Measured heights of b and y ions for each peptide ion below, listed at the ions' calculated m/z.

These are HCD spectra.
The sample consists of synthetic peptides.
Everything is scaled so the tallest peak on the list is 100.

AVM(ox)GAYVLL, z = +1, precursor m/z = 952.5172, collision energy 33
171.113 ... 7.00 = b2
245.186 ... 10.00 = y2
318.148 ... 24.00 = b3
375.170 ... 43.99 = b4
446.207 ... 93.99 = b5
609.270 ... 100.00 = b6
708.339 ... 33.01 = b7
821.423 ... 5.00 = b8

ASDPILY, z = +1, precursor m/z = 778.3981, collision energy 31
274.103 ... 30.00 = b3
295.165 ... 27.00 = y2
371.156 ... 100.00 = b4
484.240 ... 83.01 = b5
505.302 ... 37.99 = y4
597.324 ... 37.01 = b6

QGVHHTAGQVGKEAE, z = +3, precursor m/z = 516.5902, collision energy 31
148.060 ... 42.99 = y1
186.087 ... 79.98 = b2
219.098 ... 18.01 = y2
316.666 ... 23.00 = y6++
330.664 ... 17.00 = b6++
366.183 ... 31.01 = b7++
394.694 ... 21.00 = b8++
422.215 ... 21.00 = b4
444.725 ... 41.99 = y9++
458.723 ... 93.02 = b9++
476.235 ... 15.00 = y4
508.257 ... 29.00 = b10++
533.257 ... 95.02 = y5
559.274 ... 20.00 = b5
563.778 ... 20.00 = y11++
632.325 ... 100.00 = y6
665.337 ... 22.00 = b13++
681.842 ... 30.00 = y13++
700.855 ... 14.00 = b14++
731.358 ... 17.00 = b7
788.380 ... 31.01 = b8
817.405 ... 37.99 = y8
916.438 ... 21.00 = b9

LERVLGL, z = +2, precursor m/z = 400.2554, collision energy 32
132.102 ... 66.02 = y1
189.123 ... 38.99 = y2
243.134 ... 13.00 = b2
399.235 ... 56.98 = b3
498.303 ... 43.99 = b4
557.377 ... 37.99 = y5
611.388 ... 39.99 = b5
668.409 ... 72.02 = b6
686.420 ... 100.00 = y6

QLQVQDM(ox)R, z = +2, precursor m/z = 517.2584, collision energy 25
175.119 ... 6.25 = y1
242.150 ... 28.12 = b2
283.124 ... 3.12 = y4++
322.154 ... 38.55 = y2
332.658 ... 3.12 = y5++
370.208 ... 13.54 = b3
396.687 ... 14.59 = y6++
437.181 ... 39.58 = y3
453.229 ... 6.25 = y7++
469.277 ... 5.21 = b4
565.240 ... 100.00 = y4
597.336 ... 1.04 = b5
664.308 ... 72.90 = y5
712.362 ... 3.12 = b6
792.367 ... 63.53 = y6
905.451 ... 6.25 = y7

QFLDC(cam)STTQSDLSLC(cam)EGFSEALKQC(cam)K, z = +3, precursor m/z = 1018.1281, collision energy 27
276.134 ... 39.99 = b2
389.218 ... 30.00 = b3
435.202 ... 20.00 = y3
482.250 ... 20.00 = y8++
504.245 ... 20.00 = b4
563.297 ... 39.99 = y4
584.295 ... 30.00 = y10++
648.816 ... 30.00 = y11++
728.832 ... 30.00 = y12++
747.418 ... 39.99 = y6
785.374 ... 20.00 = y13++
828.890 ... 39.99 = y14++
885.432 ... 30.00 = y15++
942.945 ... 20.00 = y16++
963.493 ... 39.99 = y8
986.461 ... 100.00 = y17++
1050.490 ... 50.00 = y18++
1101.014 ... 39.99 = y19++
1110.561 ... 30.00 = y9
1151.538 ... 89.99 = y20++
1167.583 ... 39.99 = y10
1195.054 ... 79.98 = y21++
1275.069 ... 60.01 = y22++
1296.625 ... 39.99 = y11
1332.583 ... 100.00 = y23++
1456.656 ... 50.00 = y12

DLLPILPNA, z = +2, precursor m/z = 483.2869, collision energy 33
204.098 ... 10.00 = y2
229.118 ... 68.99 = b2
301.151 ... 100.00 = y3
342.202 ... 12.00 = b3
414.235 ... 17.00 = y4
439.255 ... 14.00 = b4
552.339 ... 9.00 = b5
624.372 ... 16.00 = y6
665.423 ... 5.00 = b6
737.456 ... 3.00 = y7

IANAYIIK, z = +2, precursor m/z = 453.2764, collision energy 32
147.113 ... 25.00 = y1
185.128 ... 52.00 = b2
260.197 ... 42.99 = y2
299.171 ... 11.00 = b3
370.208 ... 7.00 = b4
373.281 ... 34.01 = y3
533.272 ... 26.00 = b5
536.344 ... 21.00 = y4
607.381 ... 20.00 = y5
646.356 ... 5.00 = b6
721.424 ... 77.00 = y6
792.461 ... 100.00 = y7

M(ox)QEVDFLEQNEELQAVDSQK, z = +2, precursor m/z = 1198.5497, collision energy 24
276.101 ... 39.99 = b2
362.203 ... 30.00 = y3
405.144 ... 39.99 = b3
477.230 ... 100.00 = y4
504.212 ... 50.00 = b4
576.299 ... 39.99 = y5
619.239 ... 39.99 = b5
647.336 ... 79.98 = y6
766.308 ... 39.99 = b6
775.394 ... 60.01 = y7
879.392 ... 50.00 = b7
888.479 ... 39.99 = y8
1008.434 ... 39.99 = b8
1017.521 ... 39.99 = y9
1136.493 ... 20.00 = b9
1146.564 ... 30.00 = y10
1250.536 ... 10.00 = b10
1260.607 ... 50.00 = y11
1379.578 ... 10.00 = b11
1388.665 ... 50.00 = y12
1508.621 ... 10.00 = b12
1517.708 ... 89.99 = y13
1621.705 ... 20.00 = b13
1630.792 ... 50.00 = y14
1749.764 ... 20.00 = b14
1777.860 ... 20.00 = y15
1820.801 ... 10.00 = b15
1892.887 ... 39.99 = y16
1919.869 ... 20.00 = b16

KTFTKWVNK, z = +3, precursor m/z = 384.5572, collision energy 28
147.113 ... 36.75 = y1
230.150 ... 26.53 = b2
261.156 ... 79.57 = y2
273.655 ... 8.17 = y4++
337.703 ... 6.12 = y5++
360.224 ... 57.15 = y3
377.218 ... 10.20 = b3
388.227 ... 18.37 = y6++
446.258 ... 2.04 = b7++
461.761 ... 34.70 = y7++
478.266 ... 8.17 = b4
503.279 ... 22.45 = b8++
512.285 ... 81.61 = y8++
546.303 ... 100.00 = y4
606.361 ... 12.24 = b5
674.398 ... 22.45 = y5
775.446 ... 55.11 = y6
922.515 ... 4.08 = y7

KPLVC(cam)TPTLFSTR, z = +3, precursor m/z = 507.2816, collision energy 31
175.119 ... 11.00 = y1
226.155 ... 6.00 = b2
255.637 ... 5.00 = y4++
276.167 ... 6.00 = y2
299.673 ... 3.00 = b5++
312.179 ... 2.00 = y5++
339.239 ... 6.00 = b3
350.197 ... 3.00 = b6++
363.199 ... 42.99 = y3
411.229 ... 18.01 = y7++
438.307 ... 20.00 = b4
449.247 ... 3.00 = b8++
461.753 ... 1.00 = y8++
510.267 ... 100.00 = y4
598.338 ... 14.00 = b5
623.351 ... 49.00 = y5
699.386 ... 35.01 = b6
724.399 ... 31.01 = y6
821.452 ... 37.99 = y7
897.486 ... 16.00 = b8
922.499 ... 1.00 = y8
1010.570 ... 5.00 = b9

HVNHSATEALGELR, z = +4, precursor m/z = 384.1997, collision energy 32
175.119 ... 28.00 = y1
237.135 ... 9.00 = b2
237.637 ... 3.00 = y4++
244.622 ... 13.00 = b4++
288.138 ... 27.00 = b5++
288.203 ... 60.01 = y2
323.656 ... 16.00 = b6++
351.178 ... 7.00 = b3
374.180 ... 25.00 = b7++
417.246 ... 12.00 = y3
438.702 ... 24.00 = b8++
474.267 ... 100.00 = y4
488.236 ... 9.00 = b4
575.268 ... 5.00 = b5
587.351 ... 11.00 = y5
646.306 ... 10.00 = b6
876.396 ... 4.00 = b8